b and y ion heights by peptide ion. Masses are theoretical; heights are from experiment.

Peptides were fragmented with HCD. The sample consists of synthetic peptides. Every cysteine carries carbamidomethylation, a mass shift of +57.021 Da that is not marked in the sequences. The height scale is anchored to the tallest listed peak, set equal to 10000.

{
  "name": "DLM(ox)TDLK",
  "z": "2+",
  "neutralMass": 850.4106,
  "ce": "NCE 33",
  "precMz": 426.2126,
  "mass": [147.1128, 229.1183, 260.1969, 312.1571, 368.6991, 375.2238, 376.1537, 476.2715, 477.2014, 623.3069],
  "rel": [10000, 3489, 8657, 2411, 648, 1450, 950, 3228, 837, 6533],
  "label": ["y1", "b2", "y2", "y5++", "y6++", "y3", "b3", "y4", "b4", "y5"]
}

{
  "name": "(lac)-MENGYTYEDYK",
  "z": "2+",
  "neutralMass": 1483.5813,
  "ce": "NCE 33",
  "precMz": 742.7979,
  "mass": [147.1128, 310.1761, 425.2031, 447.1544, 504.1759, 554.2457, 717.3090, 818.3567, 981.4200, 1038.4415, 1152.4844, 1281.5270],
  "rel": [3313, 9136, 4631, 273, 150, 4570, 6558, 10000, 3027, 7422, 4141, 6562],
  "label": ["y1", "y2", "y3", "b3", "b4", "y4", "y5", "y6", "y7", "y8", "y9", "y10"]
}

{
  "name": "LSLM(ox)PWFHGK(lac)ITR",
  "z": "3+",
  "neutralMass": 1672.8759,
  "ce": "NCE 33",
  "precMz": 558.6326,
  "mass": [175.1190, 201.1234, 276.1666, 314.2074, 389.2507, 392.2272, 461.2428, 465.7614, 558.2956, 558.8011, 589.3668, 607.3275, 646.3882, 680.8452, 737.3872, 780.9032, 783.4471, 930.5156, 1116.5948, 1213.6477, 1360.6831],
  "rel": [795, 2303, 444, 637, 533, 1729, 318, 1251, 76, 1812, 484, 10000, 4597, 1807, 257, 738, 4944, 5620, 1376, 5142, 81],
  "label": ["y1", "b2", "y2", "b3", "y3", "y6++", "b4", "y7++", "b5", "y8++", "y4", "y9++", "y5", "y10++", "y11++", "y12++", "y6", "y7", "y8", "y9", "y10"]
}

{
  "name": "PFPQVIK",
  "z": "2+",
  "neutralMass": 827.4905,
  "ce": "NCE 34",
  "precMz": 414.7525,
  "mass": [147.1128, 244.1656, 245.1284, 260.1969, 292.6920, 359.2653, 470.2398, 487.3239, 584.3766, 731.4450],
  "rel": [6665, 2018, 2756, 3774, 1113, 3831, 1411, 1066, 10000, 1919],
  "label": ["y1", "y4++", "b2", "y2", "y5++", "y3", "b4", "y4", "y5", "y6"]
}

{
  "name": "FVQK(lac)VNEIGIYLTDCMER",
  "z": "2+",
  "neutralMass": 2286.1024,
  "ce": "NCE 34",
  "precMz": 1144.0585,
  "mass": [175.1190, 247.1441, 375.2027, 575.3188, 674.3872, 1087.5782, 1200.5387],
  "rel": [10000, 2480, 4133, 3550, 1353, 1792, 1411],
  "label": ["y1", "b2", "b3", "b4", "b5", "b9", "y9"]
}

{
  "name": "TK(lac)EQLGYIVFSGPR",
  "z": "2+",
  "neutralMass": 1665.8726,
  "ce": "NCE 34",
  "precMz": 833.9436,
  "mass": [175.1190, 272.1717, 302.1711, 329.1932, 416.2252, 431.2137, 559.2722, 563.2936, 662.3621, 672.3563, 729.3777, 775.4461, 892.4411, 938.5094, 995.5309, 1108.6150, 1236.6736, 1365.7162],
  "rel": [1024, 317, 4521, 554, 891, 2710, 852, 1704, 1797, 334, 105, 2173, 122, 1794, 10000, 4207, 3691, 6597],
  "label": ["y1", "y2", "b2", "y3", "y4", "b3", "b4", "y5", "y6", "b5", "b6", "y7", "b7", "y8", "y9", "y10", "y11", "y12"]
}